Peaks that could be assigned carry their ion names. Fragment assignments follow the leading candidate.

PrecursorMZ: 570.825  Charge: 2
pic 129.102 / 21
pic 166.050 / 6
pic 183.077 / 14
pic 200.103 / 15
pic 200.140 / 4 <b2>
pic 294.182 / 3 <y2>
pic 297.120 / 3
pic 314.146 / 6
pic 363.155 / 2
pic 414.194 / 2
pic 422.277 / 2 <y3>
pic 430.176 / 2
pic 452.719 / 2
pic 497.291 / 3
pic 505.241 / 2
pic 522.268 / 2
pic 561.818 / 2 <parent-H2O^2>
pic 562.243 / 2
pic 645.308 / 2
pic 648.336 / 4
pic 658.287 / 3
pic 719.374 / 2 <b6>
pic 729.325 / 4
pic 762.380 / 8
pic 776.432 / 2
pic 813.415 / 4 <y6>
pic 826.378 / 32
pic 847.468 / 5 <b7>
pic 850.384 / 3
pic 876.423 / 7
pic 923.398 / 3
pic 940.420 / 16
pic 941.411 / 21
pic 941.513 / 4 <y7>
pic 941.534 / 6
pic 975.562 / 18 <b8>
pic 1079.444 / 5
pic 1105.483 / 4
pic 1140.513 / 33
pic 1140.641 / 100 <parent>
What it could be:
  AKKDFEKKF 90%
PTMs: none
Elemental formula: C54H85N13O14
Monoisotopic mass: 1139.6339 Da
Explained intensity: 38%
From protein: Protein mono-ADP-ribosyltransferase PARP3 (PARP3, Q9Y6F1)
Residues: 121-129
Measured neutral mass: 1139.635 Da
Another precursor seems to contribute: AQNPANM(+15.99)SKY [z=2] - b2 200.103, b3 314.146, y5 658.287, y6 729.325, y7 826.378, y8 940.420

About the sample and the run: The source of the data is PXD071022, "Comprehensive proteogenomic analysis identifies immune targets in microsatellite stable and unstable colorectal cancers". The sample was obtained from Homo sapiens. Sample details: material: primary tumor tissue (colon); clinical group: colorectal adenocarcinoma; extract: HLA class I peptides (W6/32 immunoprecipitation). These peptides were analyzed without prior protease digestion. Data acquired on Orbitrap Ascend.